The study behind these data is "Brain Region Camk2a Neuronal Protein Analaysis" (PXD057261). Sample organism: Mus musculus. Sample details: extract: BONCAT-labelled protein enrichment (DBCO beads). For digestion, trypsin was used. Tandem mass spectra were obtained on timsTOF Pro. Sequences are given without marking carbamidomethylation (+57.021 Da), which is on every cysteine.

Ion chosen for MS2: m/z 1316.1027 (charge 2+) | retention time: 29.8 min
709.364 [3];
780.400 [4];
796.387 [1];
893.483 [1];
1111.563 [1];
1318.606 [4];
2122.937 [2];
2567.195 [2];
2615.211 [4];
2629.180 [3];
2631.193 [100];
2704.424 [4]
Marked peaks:
* 709.364 = y6+
* 780.400 = y7+
* 893.483 = y8+
* 1111.563 = y10+
* 2122.937 = b20+
* 2631.193 = prec+
Top candidate: GFGFVTM(+15.99)TNYDEAAM(+15.99)AIASLNGYR, low, 60%
Observed mass: 2630.191 Da